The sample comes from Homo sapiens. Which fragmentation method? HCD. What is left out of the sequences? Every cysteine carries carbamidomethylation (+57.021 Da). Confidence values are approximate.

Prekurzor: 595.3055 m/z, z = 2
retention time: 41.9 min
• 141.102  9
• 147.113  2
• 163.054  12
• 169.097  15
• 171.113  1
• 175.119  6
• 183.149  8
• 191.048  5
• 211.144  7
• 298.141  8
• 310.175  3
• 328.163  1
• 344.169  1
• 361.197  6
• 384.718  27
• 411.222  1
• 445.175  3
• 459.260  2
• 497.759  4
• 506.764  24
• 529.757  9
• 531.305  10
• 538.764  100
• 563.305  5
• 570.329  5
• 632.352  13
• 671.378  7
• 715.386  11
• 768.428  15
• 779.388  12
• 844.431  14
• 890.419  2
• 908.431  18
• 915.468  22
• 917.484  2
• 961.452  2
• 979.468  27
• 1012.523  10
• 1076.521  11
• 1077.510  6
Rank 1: IPAEM(+15.99)TGLWR
Assignment confidence: very strong
Mods: oxidation on M5 | Formula: C53H84N14O15S | Bond coverage: 8 of 9 | Organism: Homo sapiens | Observed mass: 1188.596 Da | Residues the ladder does not order: G7-L8
Ion assignments:
| m/z | ion |
|---|---|
| 141.102 | internal PA-CO |
| 169.097 | internal PA |
| 171.113 | internal GL |
| 175.119 | y1 |
| 183.149 | a2 |
| 211.144 | b2 |
| 298.141 | internal PAE |
| 344.169 | y2-NH3 |
| 361.197 | y2 |
| 411.222 | b4 |
| 445.175 | internal PAEM(+15.99) |
| 506.764 | y9-CH4SO^2 |
| 529.757 | y9-H2O^2 |
| 531.305 | y4 |
| 538.764 | y9^2 |
| 563.305 | precursor-CH4SO^2 |
| 632.352 | y5 |
| 715.386 | y6-CH4SO |
| 779.388 | y6 |
| 844.431 | y7-CH4SO |
| 890.419 | y7-H2O |
| 908.431 | y7 |
| 915.468 | y8-CH4SO |
| 961.452 | y8-H2O |
| 979.468 | y8 |
| 1012.523 | y9-CH4SO |
| 1076.521 | y9 |